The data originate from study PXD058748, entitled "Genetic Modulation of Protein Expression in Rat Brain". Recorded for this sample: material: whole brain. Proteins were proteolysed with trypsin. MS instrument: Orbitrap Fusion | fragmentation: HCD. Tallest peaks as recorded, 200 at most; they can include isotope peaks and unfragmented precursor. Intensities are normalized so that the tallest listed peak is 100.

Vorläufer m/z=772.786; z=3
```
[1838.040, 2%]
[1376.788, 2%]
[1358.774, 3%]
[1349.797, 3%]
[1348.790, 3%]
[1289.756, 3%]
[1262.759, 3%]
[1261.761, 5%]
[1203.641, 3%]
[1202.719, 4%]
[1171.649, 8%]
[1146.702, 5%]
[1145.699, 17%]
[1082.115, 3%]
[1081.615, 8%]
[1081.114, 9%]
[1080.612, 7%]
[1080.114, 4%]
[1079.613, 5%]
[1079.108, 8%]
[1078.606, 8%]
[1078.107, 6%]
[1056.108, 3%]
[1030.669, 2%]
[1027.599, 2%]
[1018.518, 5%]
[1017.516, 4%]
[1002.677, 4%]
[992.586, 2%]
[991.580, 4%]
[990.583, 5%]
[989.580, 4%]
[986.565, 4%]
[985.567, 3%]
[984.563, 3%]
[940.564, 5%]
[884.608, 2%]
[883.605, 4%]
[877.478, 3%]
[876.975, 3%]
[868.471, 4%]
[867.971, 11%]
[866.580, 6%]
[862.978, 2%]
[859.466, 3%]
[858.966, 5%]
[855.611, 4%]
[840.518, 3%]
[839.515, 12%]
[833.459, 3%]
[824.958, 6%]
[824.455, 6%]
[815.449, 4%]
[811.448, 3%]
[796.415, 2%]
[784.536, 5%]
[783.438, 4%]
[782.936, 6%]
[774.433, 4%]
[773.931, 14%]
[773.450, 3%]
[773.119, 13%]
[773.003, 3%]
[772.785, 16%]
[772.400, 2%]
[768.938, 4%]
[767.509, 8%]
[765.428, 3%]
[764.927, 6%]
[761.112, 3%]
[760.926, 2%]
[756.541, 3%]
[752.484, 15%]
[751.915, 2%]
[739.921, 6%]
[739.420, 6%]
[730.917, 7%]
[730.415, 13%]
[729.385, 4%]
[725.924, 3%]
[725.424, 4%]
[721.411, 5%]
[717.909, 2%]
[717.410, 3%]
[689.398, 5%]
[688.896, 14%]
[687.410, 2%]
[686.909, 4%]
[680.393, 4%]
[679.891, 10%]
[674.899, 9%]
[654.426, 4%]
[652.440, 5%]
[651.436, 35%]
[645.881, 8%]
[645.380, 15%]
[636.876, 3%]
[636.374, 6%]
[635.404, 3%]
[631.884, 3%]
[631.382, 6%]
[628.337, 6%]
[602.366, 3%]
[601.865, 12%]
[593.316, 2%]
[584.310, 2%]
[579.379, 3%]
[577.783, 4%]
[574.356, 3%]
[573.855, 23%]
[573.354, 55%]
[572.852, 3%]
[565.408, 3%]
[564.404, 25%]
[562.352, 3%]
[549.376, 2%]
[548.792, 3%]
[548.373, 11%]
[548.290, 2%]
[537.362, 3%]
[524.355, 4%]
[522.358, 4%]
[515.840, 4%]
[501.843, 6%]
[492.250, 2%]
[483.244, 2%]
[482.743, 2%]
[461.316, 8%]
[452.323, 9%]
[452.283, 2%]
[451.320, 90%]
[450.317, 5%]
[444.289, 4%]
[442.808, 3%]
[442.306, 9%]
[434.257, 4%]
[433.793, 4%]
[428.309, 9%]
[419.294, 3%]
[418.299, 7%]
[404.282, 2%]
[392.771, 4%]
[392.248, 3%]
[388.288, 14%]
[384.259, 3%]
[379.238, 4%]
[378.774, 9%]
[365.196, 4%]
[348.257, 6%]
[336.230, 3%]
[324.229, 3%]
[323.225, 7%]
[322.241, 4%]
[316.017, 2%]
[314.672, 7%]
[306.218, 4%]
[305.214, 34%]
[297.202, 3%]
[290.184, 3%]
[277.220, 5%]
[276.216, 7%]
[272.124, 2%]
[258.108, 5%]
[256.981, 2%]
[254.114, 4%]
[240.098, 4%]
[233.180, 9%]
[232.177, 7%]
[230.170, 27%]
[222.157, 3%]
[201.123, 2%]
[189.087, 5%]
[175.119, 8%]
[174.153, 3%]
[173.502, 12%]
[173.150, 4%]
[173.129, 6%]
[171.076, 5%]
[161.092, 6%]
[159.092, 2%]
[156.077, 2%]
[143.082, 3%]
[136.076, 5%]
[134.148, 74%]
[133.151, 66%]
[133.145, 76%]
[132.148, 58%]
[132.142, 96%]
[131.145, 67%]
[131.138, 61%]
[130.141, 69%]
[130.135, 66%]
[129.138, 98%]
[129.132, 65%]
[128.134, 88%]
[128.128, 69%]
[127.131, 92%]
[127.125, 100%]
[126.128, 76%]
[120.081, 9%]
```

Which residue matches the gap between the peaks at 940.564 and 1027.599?
It works out to 87.035, which fits serine (S) (residue mass 87.032).

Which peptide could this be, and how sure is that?
(tmtpro)-RPLIVFDGSSTSTSIK(tmtpro) - 0.99

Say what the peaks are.
127.125 reporter ion | 129.138 reporter ion | 132.142 reporter ion | 127.131 reporter ion | 451.320 y1 | 128.134 reporter ion | 126.128 reporter ion | 133.145 reporter ion | 134.148 reporter ion | 128.128 reporter ion | 130.141 reporter ion | 131.145 reporter ion | 130.135 reporter ion | 133.151 reporter ion | 129.132 reporter ion | 131.138 reporter ion | 132.148 reporter ion | 573.354 b7^2+ | 651.436 y3 | 305.214 tag ion | 564.404 y2 | 573.855 b7^2+ iso1 | 1145.699 b7 | 772.785 precursor^3+ | 645.380 b9^2+ | 752.484 y4 | 688.896 b10^2+ | 730.415 b11-18^2+ | 773.119 precursor^3+ iso1 | 839.515 y5 | 601.865 b8^2+ | 867.971 b14-18^2+ | 679.891 b10-18^2+ | 442.306 b5^2+ | 452.323 y1 iso1 | 120.081 imm(F) | 461.316 b1 | 1171.649 y9 | 767.509 b4-17 | 645.881 b9^2+ iso1 | 730.917 b11-18^2+ iso1 | 866.580 b5-17 | 824.455 b13-18^2+ | 739.420 b11^2+ | 739.921 b11^2+ iso1 | 173.129 SI-28 internal | 636.374 b9-18^2+ | 161.092 ST-28 internal | 782.936 b12^2+ | 824.958 b13-18^2+ iso1 | 784.536 b4 | 940.564 y6 | 689.398 b10^2+ iso1 | 652.440 y3 iso1 | 1261.761 a9 | 171.076 ST-18 internal | 189.087 ST internal | 1146.702 b7 iso1 | 654.426 b3-17 | 515.840 b6^2+ | 433.793 b5-17^2+ | 1002.677 a6 | 783.438 b12^2+ iso1 | 680.393 b10-18^2+ iso1 | 306.218 tag ion iso1 | 855.611 a5 | 868.471 b14-18^2+ iso1 | 883.605 b5 | 392.771 b4^2+ | 1202.719 b8 | 442.808 b5^2+ iso1 | 324.229 PLI internal | 1349.797 a10 iso1 | 602.366 b8^2+ iso1 | 876.975 b14^2+ | 565.408 y2 iso1 | 336.230 b3^2+ | 773.450 precursor^3+ iso2 | 574.356 b7^2+ iso2 | 840.518 y5 iso1 | 833.459 b13^2+ | 384.259 b4-17^2+ | 1289.756 b9 | 1262.759 a9 iso1 | 877.478 b14^2+ iso1 | 1348.790 a10 | 1358.774 b10-18 | 636.876 b9-18^2+ iso1 | 756.541 a4 | 1027.599 y7 | 884.608 b5 iso1 | 1030.669 b6 | 201.123 SI internal | 1376.788 b10

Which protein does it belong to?
Ashwin (Q5RJT0), residues 99 to 114.